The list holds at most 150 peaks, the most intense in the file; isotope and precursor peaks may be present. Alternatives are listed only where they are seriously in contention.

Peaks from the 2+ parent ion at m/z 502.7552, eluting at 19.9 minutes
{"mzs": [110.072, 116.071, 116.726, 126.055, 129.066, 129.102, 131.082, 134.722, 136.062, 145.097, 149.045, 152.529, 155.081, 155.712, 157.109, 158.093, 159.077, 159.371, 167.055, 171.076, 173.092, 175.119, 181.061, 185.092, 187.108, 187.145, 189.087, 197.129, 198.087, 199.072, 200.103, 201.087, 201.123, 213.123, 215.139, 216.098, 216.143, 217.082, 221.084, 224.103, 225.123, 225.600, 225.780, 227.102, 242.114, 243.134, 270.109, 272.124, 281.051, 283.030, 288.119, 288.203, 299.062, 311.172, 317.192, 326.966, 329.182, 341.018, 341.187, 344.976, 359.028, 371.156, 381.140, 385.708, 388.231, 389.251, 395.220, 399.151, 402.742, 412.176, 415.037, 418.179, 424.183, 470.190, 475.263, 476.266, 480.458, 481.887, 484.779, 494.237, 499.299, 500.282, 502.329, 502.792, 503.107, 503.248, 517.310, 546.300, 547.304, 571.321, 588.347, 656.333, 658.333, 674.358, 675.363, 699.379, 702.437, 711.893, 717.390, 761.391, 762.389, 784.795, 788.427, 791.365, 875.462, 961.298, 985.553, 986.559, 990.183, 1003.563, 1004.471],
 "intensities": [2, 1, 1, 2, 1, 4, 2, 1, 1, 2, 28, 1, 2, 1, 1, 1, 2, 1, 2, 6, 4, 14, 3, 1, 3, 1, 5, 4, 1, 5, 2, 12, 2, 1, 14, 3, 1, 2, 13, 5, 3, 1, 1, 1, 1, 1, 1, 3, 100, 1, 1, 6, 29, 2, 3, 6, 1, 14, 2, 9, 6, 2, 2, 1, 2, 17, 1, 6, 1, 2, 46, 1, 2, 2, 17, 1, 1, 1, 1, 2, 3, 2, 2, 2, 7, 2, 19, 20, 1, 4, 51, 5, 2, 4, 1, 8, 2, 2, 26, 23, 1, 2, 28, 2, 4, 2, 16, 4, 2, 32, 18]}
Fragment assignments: 588.347 -> y5; 788.427 -> y7; 717.390 -> y6; 517.310 -> y4; 389.251 -> y3; 175.119 -> y1; 699.379 -> y6-H2O; 399.151 -> b4-H2O; 288.203 -> y2; 189.087 -> a2; 199.072 -> b2-H2O; 571.321 -> y5-NH3; 875.462 -> y8; 272.124 -> int(AEA); 499.299 -> y4-H2O; 470.190 -> b5-H2O; 500.282 -> y4-NH3; 217.082 -> b2; 494.237 -> p-NH3²⁺; 385.708 -> y7-H2O²⁺; 288.119 -> b3; 158.093 -> y1-NH3; 270.109 -> b3-H2O; 157.109 -> y1-H2O
Candidate sequences:
  ESAEAQTIR: 99%
PTMs: none; Monoisotopic mass: 1003.4934 Da; Error: +2.4 ppm; Matched intensity: 28%; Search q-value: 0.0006; Taxon: Homo sapiens; Order not fixed by the main ion series: none

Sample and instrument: organism=Homo sapiens. Conditions of this sample: material: primary tumor tissue (colon); clinical group: colorectal adenocarcinoma; extract: HLA class I peptides (W6/32 immunoprecipitation). The analysis was done without digesting the sample with a protease. What were the spectra measured on? Orbitrap Ascend.